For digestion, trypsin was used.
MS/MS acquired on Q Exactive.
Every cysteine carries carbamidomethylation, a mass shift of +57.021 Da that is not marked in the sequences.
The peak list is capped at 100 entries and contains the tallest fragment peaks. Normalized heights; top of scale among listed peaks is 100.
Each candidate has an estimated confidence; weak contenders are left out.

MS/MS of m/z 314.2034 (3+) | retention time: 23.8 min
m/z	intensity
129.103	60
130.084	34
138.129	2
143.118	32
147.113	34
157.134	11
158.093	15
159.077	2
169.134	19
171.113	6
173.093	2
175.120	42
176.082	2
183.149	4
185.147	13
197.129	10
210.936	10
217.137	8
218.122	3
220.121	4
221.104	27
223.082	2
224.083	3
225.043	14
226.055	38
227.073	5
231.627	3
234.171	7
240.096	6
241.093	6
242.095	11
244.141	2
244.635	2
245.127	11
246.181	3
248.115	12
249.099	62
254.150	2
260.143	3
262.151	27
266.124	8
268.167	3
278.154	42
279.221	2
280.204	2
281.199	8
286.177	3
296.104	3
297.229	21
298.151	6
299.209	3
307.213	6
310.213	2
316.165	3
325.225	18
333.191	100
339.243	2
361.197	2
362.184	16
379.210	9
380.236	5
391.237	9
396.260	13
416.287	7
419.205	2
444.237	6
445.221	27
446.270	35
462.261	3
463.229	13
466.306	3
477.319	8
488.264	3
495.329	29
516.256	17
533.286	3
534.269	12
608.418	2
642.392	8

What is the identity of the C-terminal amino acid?
R = arginine.

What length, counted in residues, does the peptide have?
9 residues.

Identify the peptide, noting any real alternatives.
GLKPVLASR - near certain

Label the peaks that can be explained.
143.118 a2; 158.093 y1-NH3; 171.113 b2; 175.120 y1; 244.141 y2-H2O; 245.127 y2-NH3; 262.151 y2; 281.199 b3-H2O; 299.209 b3; 310.213 internal-PVL; 316.165 y3-NH3; 325.225 internal-KPV; 333.191 y3; 396.260 b4; 446.270 y4; 477.319 b5-H2O; 495.329 b5; 608.418 b6; 642.392 y6

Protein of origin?
Saccharopine dehydrogenase NADP binding domain-containing protein (BruAb2_1086, Q576H5), residues 26 to 34.

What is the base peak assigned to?
That peak, m/z 333.191, is y3: the last 3 residues (ASR), charge 1+.

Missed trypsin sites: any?
It has none.